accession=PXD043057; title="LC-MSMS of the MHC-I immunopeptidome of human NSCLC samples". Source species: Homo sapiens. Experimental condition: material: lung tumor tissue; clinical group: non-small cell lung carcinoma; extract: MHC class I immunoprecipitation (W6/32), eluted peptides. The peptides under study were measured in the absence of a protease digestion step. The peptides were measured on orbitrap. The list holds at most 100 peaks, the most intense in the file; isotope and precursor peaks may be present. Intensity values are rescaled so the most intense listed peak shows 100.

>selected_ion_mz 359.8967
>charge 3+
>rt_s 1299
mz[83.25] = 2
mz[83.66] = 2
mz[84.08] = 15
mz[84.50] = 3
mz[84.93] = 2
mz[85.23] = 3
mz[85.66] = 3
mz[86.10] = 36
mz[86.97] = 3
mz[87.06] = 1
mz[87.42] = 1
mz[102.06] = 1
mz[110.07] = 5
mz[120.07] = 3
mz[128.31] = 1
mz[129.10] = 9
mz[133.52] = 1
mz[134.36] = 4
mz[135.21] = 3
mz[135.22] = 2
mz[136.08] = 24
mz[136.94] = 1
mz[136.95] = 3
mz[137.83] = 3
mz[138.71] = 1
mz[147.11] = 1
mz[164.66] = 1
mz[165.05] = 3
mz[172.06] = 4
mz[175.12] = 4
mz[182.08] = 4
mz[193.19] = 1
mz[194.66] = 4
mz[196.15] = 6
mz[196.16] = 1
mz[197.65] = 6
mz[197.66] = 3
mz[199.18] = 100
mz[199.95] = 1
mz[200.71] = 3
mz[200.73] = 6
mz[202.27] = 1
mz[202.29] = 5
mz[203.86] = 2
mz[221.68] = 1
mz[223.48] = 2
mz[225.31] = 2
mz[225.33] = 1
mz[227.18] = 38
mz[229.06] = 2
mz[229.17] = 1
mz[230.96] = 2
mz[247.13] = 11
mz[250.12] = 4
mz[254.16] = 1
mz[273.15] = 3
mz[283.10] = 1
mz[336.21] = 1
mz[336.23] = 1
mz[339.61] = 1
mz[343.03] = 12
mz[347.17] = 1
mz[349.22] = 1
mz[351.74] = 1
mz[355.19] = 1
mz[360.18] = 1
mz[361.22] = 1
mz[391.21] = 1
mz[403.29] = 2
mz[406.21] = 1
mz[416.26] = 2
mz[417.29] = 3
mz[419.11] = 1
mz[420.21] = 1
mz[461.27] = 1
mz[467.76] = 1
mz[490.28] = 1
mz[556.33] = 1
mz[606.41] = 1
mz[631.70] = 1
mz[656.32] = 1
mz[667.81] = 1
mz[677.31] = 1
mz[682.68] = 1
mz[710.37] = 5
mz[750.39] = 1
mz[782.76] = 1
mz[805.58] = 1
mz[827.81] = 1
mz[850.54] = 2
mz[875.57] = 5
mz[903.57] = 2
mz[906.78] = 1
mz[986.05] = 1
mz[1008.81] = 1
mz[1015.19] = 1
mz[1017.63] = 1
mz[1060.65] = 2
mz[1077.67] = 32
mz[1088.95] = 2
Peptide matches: {"ARLGRLVHR": "tentative"}
Precursor neutral mass: 1076.668 Da
Annotation: 86.10 = imm(L/I), 110.07 = imm(H), 175.12 = y(1), 850.54 = y(7), 875.57 = a(8), 903.57 = b(8), 1077.67 = precursor